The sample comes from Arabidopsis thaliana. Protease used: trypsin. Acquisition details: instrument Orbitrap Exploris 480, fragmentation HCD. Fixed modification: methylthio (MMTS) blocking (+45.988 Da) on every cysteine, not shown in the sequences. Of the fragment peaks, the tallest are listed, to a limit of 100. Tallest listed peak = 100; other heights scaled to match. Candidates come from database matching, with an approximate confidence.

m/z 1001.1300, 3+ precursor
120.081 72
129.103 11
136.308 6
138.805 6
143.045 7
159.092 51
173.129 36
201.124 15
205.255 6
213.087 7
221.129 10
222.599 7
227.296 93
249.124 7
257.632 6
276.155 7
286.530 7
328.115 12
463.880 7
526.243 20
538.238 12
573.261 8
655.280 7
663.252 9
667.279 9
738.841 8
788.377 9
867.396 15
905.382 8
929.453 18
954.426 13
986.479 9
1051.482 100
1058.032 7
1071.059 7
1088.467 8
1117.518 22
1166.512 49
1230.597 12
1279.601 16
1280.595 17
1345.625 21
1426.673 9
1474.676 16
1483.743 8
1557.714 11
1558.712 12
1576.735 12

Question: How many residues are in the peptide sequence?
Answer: Its length is 25 residues.

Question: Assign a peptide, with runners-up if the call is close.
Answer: SLWYEHLGMLDETFLDPSSLECIEK [almost certain]

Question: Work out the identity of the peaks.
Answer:
ion	m/z
imm. F	120.08
y1-18	129.10
imm. W	159.09
a2	173.13
b2	201.12
internal-DP	213.09
internal-TF-28	221.13
internal-TF	249.12
y2	276.16
y9^2+	526.24
y4	538.24
internal-PSSLEC	663.25
y5	667.28
y7	867.40
b7	929.45
y8	954.43
b8	986.48
y9	1051.48
b9	1117.52
y10	1166.51
b10	1230.60
y11	1279.60
y11 iso1	1280.60
b11	1345.63
y12	1426.67
b12	1474.68
b13-18	1557.71
b13-18 iso1	1558.71

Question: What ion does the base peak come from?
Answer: Ion: y9. m/z: 1051.482. Corresponds to the last 9 residues (PSSLECIEK), charge 1+.

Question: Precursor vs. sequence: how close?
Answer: The calculated m/z equals 1001.1271; accordingly, the error equals +2.9 ppm.

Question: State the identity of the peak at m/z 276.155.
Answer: What appears at m/z 276.155 is y2, namely the last 2 residues (EK), charge 1+.